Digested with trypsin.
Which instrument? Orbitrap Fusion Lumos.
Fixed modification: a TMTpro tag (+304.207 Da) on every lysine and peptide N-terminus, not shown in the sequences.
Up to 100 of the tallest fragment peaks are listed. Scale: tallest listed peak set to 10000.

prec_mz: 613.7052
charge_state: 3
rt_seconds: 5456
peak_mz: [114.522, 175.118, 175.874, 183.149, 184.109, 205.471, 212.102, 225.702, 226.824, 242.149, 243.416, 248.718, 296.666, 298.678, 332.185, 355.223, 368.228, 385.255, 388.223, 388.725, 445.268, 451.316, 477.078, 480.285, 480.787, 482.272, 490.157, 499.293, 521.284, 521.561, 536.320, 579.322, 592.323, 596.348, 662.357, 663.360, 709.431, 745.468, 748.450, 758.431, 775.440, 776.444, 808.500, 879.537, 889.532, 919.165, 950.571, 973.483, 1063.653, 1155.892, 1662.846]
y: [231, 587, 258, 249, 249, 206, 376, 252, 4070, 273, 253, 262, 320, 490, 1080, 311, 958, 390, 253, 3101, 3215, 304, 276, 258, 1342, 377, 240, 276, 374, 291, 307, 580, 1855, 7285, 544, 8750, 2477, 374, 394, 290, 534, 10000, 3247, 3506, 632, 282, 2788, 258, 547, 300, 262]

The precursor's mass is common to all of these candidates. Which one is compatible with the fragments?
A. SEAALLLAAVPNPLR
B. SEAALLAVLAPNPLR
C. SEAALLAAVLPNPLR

Answer: C, SEAALLAAVLPNPLR. Ion matches (b and y): 12 for A, 13 for B and 16 for C.

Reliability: very high
Explained peaks: 776.44 -> b5 | 663.36 -> b4 | 596.35 -> y5 | 879.54 -> y8 | 808.50 -> y7 | 950.57 -> y9 | 709.43 -> y6 | 592.32 -> b3 | 368.23 -> y3-NH3 | 889.53 -> b6 | 175.12 -> y1 | 579.32 -> y5-NH3 | 1063.65 -> y10 | 298.68 -> y5 2+ | 748.45 -> a5 | 385.26 -> y3 | 482.27 -> y4-NH3 | 212.10 -> PN internal | 521.28 -> b2 | 355.22 -> y6 2+ | 758.43 -> b5-H2O | 499.29 -> y4 | 242.15 -> AAV internal | 184.11 -> PN-CO internal